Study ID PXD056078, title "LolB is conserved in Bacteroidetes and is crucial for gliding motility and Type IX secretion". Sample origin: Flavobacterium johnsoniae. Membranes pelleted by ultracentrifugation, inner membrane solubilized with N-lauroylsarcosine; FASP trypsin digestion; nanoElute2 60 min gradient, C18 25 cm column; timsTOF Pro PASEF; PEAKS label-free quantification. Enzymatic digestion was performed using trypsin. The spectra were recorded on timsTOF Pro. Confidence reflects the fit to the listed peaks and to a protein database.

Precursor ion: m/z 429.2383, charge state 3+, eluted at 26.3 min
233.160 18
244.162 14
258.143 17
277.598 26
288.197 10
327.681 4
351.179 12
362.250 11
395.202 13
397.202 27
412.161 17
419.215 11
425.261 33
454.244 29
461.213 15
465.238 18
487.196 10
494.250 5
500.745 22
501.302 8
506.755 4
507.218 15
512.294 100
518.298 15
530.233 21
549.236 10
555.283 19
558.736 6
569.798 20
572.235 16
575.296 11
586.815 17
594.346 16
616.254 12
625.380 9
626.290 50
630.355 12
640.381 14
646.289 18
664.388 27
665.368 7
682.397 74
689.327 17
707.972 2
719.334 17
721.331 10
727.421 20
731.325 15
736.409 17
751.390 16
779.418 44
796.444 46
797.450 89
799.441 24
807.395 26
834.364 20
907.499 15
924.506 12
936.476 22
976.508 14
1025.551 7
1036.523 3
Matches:
  LFTQNGISHLR (0.99)
Mods: none
Formula: C57H92N18O16
Calculated mass: 1284.6939 Da
Precursor error: -0.6 ppm
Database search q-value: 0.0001
Protein's organism: Flavobacterium johnsoniae
Measured neutral mass: 1284.693 Da
Peaks accounted for:
- y4, 512.294
- y6, 682.397
- y7, 796.444
- y7-NH3, 779.418
- y3, 425.261
- y8-NH3++, 454.244
- y6-H2O, 664.388
- y10++, 586.815
- int. GIS, 258.143
- int. GISH, 395.202
- y8, 924.506
- y5, 625.380
- y9, 1025.551
- y6-NH3, 665.368